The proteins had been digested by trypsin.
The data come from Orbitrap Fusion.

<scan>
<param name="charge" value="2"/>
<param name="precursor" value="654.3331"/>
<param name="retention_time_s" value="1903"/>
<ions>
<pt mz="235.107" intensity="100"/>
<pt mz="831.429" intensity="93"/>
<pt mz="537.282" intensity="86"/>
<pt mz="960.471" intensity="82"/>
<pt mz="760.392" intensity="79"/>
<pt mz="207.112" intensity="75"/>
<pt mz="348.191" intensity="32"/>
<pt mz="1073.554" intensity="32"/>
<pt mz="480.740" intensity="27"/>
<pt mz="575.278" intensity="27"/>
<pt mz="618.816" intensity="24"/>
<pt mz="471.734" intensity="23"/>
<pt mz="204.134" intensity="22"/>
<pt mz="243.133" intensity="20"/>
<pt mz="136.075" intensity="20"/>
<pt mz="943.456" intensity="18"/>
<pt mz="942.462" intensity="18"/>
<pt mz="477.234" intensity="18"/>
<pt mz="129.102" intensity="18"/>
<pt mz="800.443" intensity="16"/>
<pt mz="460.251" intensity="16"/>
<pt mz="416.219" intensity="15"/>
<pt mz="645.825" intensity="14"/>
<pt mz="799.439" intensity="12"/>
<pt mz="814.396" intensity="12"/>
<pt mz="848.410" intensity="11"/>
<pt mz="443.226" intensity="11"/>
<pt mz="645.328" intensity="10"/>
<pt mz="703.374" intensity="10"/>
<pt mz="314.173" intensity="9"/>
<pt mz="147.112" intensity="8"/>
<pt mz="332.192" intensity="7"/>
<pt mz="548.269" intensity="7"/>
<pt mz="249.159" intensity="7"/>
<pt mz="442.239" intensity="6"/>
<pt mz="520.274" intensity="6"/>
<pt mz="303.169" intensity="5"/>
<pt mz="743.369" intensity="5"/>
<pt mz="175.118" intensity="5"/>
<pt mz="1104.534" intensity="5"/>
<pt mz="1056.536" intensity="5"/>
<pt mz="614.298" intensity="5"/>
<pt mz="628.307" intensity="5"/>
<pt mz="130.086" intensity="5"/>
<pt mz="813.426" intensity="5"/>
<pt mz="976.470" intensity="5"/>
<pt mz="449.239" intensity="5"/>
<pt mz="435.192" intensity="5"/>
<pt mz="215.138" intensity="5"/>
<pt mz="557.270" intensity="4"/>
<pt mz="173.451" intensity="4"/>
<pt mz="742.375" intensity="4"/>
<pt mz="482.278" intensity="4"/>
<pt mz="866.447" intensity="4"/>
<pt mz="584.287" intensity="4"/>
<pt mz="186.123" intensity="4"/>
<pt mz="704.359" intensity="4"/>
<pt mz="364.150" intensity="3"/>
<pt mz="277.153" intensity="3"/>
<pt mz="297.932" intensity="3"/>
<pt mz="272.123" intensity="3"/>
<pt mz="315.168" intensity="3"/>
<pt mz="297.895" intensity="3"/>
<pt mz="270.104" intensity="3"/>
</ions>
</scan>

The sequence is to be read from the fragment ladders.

Since the precursor at m/z 654.3331 has charge 2+, its neutral mass is 1306.652 Da.

From a start of water plus a proton (19.018), the y ions read from the C-terminal end:
y1 147.112: +128.094 = K
y2 204.134: +57.022 = G
y3 332.192: +128.058 = Q
y4 460.251: +128.059 = Q
y5 575.278: +115.027 = D
y6 703.374: +128.096 = K
y7 760.392: +57.018 = G
y8 831.429: +71.037 = A
y9 960.471: +129.042 = E
y10 1073.554: +113.083 = L/I
From the final y ion to the whole peptide (MH+): 234.10 = possibly A + Y, or F + S, or H + P (order not shown)

Reading the b ions from the N-terminus, with a proton (1.007) as the start:
b2 235.107: +234.100 = possibly A + Y, or F + S, or H + P (order not shown)
b3 348.191: +113.084 = L/I
b4 477.234: +129.043 = E
b5 548.269: +71.035 = A
b? 848.410: +300.141 = possibly H + Y, or N + W (order not shown)
b? 976.470: +128.060 = Q
b? 1104.534: +128.064 = Q
Last b ion to whole peptide (MH+, less water): 185.11 = possibly G + K (order not shown)

Reading, N- to C-terminus: (234.100 Da)LEAGKDQQGK (unresolved stretches are given as masses). L stands for leucine or isoleucine, which have the same mass.

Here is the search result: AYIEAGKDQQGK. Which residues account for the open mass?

- AY: calculated 234.100, observed 234.100
The whole peptide comes to 1306.652 Da, against 1306.652 measured.

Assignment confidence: 99%
Assigned peaks: y1 at 147.112, y2 at 204.134, y3 at 332.192, y4 at 460.251, y5 at 575.278, y6 at 703.374, y7 at 760.392, y8 at 831.429, y8^2+ at 416.219, y9 at 960.471, y9^2+ at 480.740, y10 at 1073.554, y10^2+ at 537.282, y11^2+ at 618.816, b2 at 235.107, b3 at 348.191, b4 at 477.234, b5 at 548.269, b8 at 848.410, b9 at 976.470, b10 at 1104.534, y1-H2O at 129.102, y1-NH3 at 130.086, y2-H2O at 186.123, y3-NH3 at 315.168, y4-H2O at 442.239, y4-NH3 at 443.226, y5-H2O at 557.270, y7-H2O at 742.375, y7-NH3 at 743.369, y8-H2O at 813.426, y8-NH3 at 814.396, y9-H2O at 942.462, y9-H2O^2+ at 471.734, y10-NH3 at 1056.536, a2 at 207.112, a4 at 449.239, a5 at 520.274, p-H2O^2+ at 645.328, int IE-CO at 215.138, int IE at 243.133, int YI-CO at 249.159, int YI at 277.153, int IEA at 314.173, immonium Y at 136.075, p-H2O^2+ iso1 at 645.825